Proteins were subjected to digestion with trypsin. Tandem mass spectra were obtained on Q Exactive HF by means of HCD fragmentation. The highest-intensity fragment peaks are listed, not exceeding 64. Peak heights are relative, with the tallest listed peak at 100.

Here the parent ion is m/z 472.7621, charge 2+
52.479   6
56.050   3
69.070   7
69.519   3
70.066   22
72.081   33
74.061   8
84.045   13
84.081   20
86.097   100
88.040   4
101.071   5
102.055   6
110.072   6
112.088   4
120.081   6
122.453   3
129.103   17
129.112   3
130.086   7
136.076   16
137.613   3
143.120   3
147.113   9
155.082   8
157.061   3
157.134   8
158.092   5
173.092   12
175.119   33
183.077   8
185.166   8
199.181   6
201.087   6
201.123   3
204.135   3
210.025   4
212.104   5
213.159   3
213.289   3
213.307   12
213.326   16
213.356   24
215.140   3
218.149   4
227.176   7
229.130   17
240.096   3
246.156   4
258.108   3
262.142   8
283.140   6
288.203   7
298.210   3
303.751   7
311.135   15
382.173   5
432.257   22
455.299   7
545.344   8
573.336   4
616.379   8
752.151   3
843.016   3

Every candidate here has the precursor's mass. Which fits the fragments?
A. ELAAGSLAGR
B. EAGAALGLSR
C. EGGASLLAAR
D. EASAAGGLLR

Chosen: B (EAGAALGLSR). The b and y ion matches total 1 for A, 6 for B, 2 for C and 3 for D.

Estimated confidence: 98%
Annotation: 86.10 (immonium L/I) | 175.12 (y1) | 432.26 (y4) | 311.14 (b4-H2O) | 84.05 (immonium E-H2O) | 173.09 (a2) | 545.34 (y5) | 183.08 (b2-H2O) | 616.38 (y6) | 102.06 (a1) | 201.09 (b2) | 382.17 (b5-H2O) | 158.09 (y1-NH3) | 112.09 (immonium R-NH3) | 240.10 (b3-H2O) | 129.11 (immonium R) | 258.11 (b3)